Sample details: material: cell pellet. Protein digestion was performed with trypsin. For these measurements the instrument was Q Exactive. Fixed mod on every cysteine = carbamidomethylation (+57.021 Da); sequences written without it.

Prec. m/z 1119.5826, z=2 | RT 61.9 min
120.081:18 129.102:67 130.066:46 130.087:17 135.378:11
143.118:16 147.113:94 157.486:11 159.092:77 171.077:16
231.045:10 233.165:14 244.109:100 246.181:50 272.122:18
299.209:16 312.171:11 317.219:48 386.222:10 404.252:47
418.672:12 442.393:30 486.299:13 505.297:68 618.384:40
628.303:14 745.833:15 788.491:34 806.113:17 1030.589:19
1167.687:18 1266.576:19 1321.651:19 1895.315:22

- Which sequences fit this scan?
  1. WGIGVDSNQNHLEGIITSAVK | 0.99

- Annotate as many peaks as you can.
  129.102 is y1-H2O, 130.087 is y1-NH3, 147.113 is y1, 159.092 is immonium W, 244.109 is b2, 246.181 is y2, 299.209 is y3-H2O, 317.219 is y3, 404.252 is y4, 505.297 is y5, 618.384 is y6, 745.833 is b14-NH3^2+, 788.491 is y8

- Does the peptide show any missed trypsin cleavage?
  No missed cleavages.